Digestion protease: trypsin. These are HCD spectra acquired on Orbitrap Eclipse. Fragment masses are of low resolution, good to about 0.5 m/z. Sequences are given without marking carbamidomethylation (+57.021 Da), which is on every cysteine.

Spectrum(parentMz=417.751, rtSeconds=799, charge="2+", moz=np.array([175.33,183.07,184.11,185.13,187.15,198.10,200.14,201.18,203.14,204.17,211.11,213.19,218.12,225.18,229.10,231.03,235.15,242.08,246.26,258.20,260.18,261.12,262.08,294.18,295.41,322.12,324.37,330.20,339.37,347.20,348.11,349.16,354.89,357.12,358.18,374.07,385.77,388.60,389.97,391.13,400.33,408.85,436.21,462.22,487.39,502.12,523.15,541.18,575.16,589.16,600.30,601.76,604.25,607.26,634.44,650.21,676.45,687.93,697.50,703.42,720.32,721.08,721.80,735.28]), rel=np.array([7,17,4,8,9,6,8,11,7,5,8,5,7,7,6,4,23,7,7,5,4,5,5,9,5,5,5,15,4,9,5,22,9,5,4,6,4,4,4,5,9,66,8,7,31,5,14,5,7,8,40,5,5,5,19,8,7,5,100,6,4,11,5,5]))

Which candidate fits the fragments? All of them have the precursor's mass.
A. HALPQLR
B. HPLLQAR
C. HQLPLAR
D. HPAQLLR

Select B (HPLLQAR). Matched b and y ions stand at 4 for A, 12 for B, 7 for C and 5 for D.

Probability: 0.99
Explained peaks:
246.26 → y2
487.39 → y4
600.30 → y5
697.50 → y6
349.16 → y6++
235.15 → b2
589.16 → b5
330.20 → b3-H2O
408.85 → prec-H2O++